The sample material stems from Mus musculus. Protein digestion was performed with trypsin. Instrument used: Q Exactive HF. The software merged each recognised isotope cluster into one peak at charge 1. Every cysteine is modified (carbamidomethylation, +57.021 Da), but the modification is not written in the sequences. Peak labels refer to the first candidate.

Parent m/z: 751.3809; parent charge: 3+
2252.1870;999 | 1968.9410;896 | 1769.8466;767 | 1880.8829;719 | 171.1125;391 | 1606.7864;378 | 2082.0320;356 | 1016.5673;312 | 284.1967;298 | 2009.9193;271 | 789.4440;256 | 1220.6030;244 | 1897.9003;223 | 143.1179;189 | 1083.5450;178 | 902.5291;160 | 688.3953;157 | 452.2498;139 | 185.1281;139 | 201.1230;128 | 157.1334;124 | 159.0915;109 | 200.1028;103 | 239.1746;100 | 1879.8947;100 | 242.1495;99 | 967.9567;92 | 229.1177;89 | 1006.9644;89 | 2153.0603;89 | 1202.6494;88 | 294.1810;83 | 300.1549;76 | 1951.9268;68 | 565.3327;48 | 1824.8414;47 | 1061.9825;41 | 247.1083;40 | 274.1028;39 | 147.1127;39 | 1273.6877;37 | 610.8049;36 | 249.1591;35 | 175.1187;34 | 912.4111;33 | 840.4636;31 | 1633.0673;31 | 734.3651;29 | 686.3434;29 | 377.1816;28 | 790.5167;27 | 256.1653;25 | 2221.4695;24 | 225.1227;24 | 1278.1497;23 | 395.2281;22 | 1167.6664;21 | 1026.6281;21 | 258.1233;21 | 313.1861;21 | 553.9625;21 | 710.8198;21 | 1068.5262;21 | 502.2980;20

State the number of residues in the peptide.
Length: 20 residues.

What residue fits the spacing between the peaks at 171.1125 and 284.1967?
The distance between the peaks is 113.0842, which fits the residue mass of leucine or isoleucine (L/I), 113.0841.

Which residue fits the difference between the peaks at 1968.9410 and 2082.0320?
Taking the difference yields 113.0910, in agreement with leucine or isoleucine (L/I), residue mass 113.0841.

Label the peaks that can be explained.
y_1 147.1127, y_2 294.1810, y_3 395.2281, y_4 452.2498, y_5 565.3327, y_7 840.4636, y_9 1083.5450, y_10 1220.6030, y_10²⁺ 610.8049, y_14 1606.7864, y_15 1769.8466, y_16 1897.9003, y_17 1968.9410, y_18 2082.0320, y_19 2153.0603, b_2 171.1125, b_3 284.1967, y_16-H2O 1879.8947, y_16-NH3 1880.8829, y_17-NH3 1951.9268, y_19-NH3²⁺ 1068.5262, a_2 143.1179, AL-CO internal 157.1334, AL internal 185.1281, AQ internal 200.1028, QL internal 242.1495, ALA internal 256.1653, SDA internal 274.1028, DAL internal 300.1549, LAQ internal 313.1861

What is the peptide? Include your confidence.
VALAQYSDALHNEFQLGTFK (very strong, 99%)

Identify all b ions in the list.
b2 and b3.

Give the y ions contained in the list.
y1, y2, y3, y4, y5, y7, y9, y10, y14, y15, y16, y17, y18 and y19.

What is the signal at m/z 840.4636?
m/z 840.4636 = y_7; the last 7 residues (FQLGTFK), charge 1+.

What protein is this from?
Collagen alpha-5(VI) chain (Col6a5, A6H584), residues 69 to 88; number of other genes with the same peptide: 1.